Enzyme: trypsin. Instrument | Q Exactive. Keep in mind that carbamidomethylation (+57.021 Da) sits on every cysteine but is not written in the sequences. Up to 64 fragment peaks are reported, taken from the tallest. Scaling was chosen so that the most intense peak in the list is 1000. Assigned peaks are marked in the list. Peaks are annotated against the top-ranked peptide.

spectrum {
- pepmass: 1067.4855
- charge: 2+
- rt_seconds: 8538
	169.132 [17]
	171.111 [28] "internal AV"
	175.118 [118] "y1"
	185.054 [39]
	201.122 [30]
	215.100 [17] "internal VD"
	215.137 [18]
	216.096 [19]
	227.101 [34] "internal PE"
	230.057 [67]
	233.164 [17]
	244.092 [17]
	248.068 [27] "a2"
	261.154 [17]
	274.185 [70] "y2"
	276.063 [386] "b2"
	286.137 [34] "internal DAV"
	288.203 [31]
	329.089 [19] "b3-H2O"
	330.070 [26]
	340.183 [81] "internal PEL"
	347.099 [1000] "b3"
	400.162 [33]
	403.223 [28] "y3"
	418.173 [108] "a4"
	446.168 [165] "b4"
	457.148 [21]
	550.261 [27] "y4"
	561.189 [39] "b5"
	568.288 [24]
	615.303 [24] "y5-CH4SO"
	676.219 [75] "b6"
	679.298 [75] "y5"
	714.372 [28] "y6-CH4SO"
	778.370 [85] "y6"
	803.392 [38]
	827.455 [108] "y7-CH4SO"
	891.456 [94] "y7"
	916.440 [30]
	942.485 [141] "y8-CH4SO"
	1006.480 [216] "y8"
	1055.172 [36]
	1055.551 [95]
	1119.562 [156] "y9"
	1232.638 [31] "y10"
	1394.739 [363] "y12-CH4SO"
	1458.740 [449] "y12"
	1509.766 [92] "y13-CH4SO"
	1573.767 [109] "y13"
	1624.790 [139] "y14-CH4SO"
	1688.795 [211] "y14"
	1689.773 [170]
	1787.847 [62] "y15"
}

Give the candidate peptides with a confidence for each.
{"CDAVDDPELIDLVEM[Oxidation]EVR": 0.99}

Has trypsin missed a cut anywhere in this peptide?
The peptide contains none.